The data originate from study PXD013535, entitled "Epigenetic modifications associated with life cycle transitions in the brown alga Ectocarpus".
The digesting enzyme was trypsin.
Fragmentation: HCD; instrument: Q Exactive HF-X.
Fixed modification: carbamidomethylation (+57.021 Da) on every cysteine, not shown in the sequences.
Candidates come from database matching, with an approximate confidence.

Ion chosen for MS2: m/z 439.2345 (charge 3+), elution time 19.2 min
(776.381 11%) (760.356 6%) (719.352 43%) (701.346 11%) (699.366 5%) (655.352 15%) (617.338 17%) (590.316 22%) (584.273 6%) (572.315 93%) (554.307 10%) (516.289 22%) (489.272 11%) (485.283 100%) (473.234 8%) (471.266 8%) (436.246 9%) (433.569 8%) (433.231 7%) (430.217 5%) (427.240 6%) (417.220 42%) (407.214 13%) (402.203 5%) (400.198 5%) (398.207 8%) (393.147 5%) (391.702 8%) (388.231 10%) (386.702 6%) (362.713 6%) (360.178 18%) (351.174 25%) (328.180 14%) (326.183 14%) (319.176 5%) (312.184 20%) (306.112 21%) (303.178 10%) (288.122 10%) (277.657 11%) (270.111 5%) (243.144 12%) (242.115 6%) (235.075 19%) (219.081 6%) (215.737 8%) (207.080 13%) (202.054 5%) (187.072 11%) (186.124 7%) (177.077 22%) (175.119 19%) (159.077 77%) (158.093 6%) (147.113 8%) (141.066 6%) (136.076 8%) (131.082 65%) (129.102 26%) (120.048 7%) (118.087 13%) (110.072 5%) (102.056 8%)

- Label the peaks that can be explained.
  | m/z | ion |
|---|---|
| 175.119 | y1 +R |
| 303.178 | y3 +AG |
| 417.220 | y4 +N |
| 516.289 | y5 +V |
| 617.338 | y6 +T |
| 187.072 | b2 +GE |
| 471.266 | b4 +RK |
| 699.366 | b6 +PM |
| 158.093 | y1-NH3 |
| 400.198 | y4-NH3 |
| 391.702 | b7-H2O 2+ |
| 159.077 | a2 |
| 433.231 | prec-H2O 3+ |
| 102.056 | imm. E |
| 433.569 | prec-H2O 3+ iso1 |

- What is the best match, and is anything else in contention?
  GERKPMTVNAGR, probability 99%